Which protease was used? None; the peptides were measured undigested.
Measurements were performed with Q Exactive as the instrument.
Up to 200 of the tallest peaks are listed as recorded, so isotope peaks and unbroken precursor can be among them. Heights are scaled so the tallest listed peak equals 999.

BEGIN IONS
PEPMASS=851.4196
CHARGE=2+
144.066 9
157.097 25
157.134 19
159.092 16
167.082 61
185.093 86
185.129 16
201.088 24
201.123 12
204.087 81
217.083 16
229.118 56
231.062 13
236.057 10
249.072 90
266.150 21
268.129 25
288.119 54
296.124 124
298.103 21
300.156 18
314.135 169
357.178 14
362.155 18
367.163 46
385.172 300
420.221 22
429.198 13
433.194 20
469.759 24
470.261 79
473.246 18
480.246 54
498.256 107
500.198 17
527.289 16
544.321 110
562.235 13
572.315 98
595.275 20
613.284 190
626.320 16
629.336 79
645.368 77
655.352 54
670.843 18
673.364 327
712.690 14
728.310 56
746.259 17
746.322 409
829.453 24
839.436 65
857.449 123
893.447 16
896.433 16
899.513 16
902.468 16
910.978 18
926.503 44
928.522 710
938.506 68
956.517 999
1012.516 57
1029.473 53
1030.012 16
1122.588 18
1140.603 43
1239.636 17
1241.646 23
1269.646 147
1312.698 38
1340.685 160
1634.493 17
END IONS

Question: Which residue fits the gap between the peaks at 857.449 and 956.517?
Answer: A gap of 99.068 fits valine (V), residue mass 99.068.

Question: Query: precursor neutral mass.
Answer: Neutral mass: 1700.825 Da; formula: (m/z − 1.00728) × 2.

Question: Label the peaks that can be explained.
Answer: {"249.072": "y2 +DD", "362.155": "y3 +L", "433.194": "y4 +A", "562.235": "y5 +E", "746.322": "y7 +PS", "1029.473": "y10 +PSV", "473.246": "b4", "572.315": "b5 +V", "673.364": "b6 +T", "857.449": "b8 +PS", "956.517": "b9 +V", "527.289": "b10++ +P", "1140.603": "b11 +S", "1269.646": "b12 +E", "1340.685": "b13 +A", "670.843": "b13++", "231.062": "y2-H2O", "728.310": "y7-H2O", "655.352": "b6-H2O", "839.436": "b8-H2O", "420.221": "b8-H2O++", "938.506": "b9-H2O", "469.759": "b9-H2O++", "1122.588": "b11-H2O", "626.320": "b12-H2O++", "544.321": "a5", "645.368": "a6", "829.453": "a8", "928.522": "a9", "1241.646": "a12", "157.097": "internal-PS-CO", "157.134": "internal-AL-CO", "167.082": "internal-PS-H2O", "185.093": "internal-PS", "185.129": "internal-AL", "201.088": "internal-EA", "201.123": "internal-VT", "217.083": "internal-SE", "229.118": "internal-LD", "288.119": "internal-SEA", "296.124": "internal-PSE-H2O", "300.156": "internal-ALD", "314.135": "internal-PSE", "385.172": "internal-PSEA", "429.198": "internal-EALD", "498.256": "internal-PSEAL", "613.284": "internal-PSEALD"}

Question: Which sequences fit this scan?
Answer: TRSQVTPSVPSEALDD 0.99

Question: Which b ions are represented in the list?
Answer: b4, b5, b6, b8, b9, b10, b11, b12 and b13.

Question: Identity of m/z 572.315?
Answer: m/z 572.315, ion b5, the first 5 residues (TRSQV), charge 1+.